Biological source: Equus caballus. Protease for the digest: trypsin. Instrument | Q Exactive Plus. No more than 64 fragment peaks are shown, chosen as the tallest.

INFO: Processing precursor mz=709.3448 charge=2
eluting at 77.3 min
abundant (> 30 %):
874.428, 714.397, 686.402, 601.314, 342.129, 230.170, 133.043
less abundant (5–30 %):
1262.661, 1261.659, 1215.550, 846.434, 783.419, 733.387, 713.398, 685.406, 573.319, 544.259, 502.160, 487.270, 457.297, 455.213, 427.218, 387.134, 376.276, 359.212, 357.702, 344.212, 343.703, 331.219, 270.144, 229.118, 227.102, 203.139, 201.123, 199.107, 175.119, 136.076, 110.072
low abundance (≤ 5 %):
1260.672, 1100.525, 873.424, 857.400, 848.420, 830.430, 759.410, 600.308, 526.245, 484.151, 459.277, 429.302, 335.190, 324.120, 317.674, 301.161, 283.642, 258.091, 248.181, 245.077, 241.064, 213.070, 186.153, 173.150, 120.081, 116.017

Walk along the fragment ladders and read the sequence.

The precursor has m/z 709.3448 and charge 2+, which gives a neutral mass of 1416.675 Da.

b series, read from the N-terminus, beginning at a proton (1.007):
b1 359.212: +358.205 = E with the terminal +229.16
b2 487.270: +128.058 = Q
b3 601.314: +114.044 = N
b4 714.397: +113.083 = L/I
b5 874.428: +160.031 = C(+57.02)
b7 1100.525: +226.097 = a mass that would fit E + P
b8 1215.550: +115.025 = D
Spacing between the final b ion and MH+ minus water: 184.12 = a mass that would fit A + L/I

Putting the steps together: (tmt)-EQNLC(cam)(226.097 Da)D(184.12 Da). This is not a full sequence. Read L as L or I.

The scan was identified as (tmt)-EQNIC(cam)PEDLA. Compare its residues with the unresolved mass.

226.097: PE, 226.095 by calculation
184.12: LA, 184.121 by calculation
Peptide mass: 1416.676 Da (calculated).

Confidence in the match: 0.99
Peak labels: 342.129 is int(PED); 601.314 is b3; 714.397 is b4; 874.428 is b5; 230.170 is cleaved tag; 133.043 is imm. C(cam); 686.402 is a4; 846.434 is a5; 487.270 is b2; 1215.550 is b8; 502.160 is int(C(cam)PED); 359.212 is b1; 573.319 is a3; 455.213 is int(PEDL); 387.134 is int(C(cam)PE); 544.259 is y5; 203.139 is y2; 331.219 is a1; 324.120 is int(PED-H2O); 526.245 is y5-H2O; 857.400 is b5-NH3; 1100.525 is b7; 459.277 is a2